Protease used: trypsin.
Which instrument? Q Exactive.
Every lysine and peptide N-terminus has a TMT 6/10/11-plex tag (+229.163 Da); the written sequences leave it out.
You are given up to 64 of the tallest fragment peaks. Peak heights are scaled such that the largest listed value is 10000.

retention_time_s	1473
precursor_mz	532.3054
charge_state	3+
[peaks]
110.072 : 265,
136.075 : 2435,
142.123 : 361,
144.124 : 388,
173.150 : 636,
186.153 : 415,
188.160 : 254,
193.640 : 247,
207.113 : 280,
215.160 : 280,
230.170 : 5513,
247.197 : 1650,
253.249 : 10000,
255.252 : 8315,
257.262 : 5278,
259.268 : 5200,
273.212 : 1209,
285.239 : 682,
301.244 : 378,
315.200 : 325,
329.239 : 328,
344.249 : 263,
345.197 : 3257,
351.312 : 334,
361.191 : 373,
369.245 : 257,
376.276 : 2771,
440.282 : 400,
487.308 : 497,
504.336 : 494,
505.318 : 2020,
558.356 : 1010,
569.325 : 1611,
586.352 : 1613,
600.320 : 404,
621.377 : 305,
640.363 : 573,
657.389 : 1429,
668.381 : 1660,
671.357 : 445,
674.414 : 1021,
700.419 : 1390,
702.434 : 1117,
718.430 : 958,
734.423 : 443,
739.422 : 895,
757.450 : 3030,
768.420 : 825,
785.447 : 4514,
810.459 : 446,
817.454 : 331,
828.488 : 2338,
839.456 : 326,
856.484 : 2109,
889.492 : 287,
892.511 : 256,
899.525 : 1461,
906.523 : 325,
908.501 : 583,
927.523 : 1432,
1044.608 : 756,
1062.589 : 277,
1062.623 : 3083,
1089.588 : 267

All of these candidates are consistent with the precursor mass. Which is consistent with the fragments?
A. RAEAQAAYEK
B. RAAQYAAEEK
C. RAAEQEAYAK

RAEAQAAYEK (A). A count of matched b and y ions gives 11 for A, 3 for B and 5 for C.

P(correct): 0.99
Annotation: [(376.276, "y1"), (505.318, "y2"), (668.381, "y3"), (739.422, "y4"), (810.459, "y5"), (193.640, "b1^2"), (586.352, "b3"), (657.389, "b4"), (785.447, "b5"), (856.484, "b6"), (927.523, "b7"), (487.308, "y2-H2O"), (440.282, "b2-NH3"), (569.325, "b3-NH3"), (640.363, "b4-NH3"), (768.420, "b5-NH3"), (839.456, "b6-NH3"), (558.356, "a3"), (757.450, "a5"), (828.488, "a6"), (899.525, "a7"), (136.075, "Imm-Y"), (230.170, "tag ion")]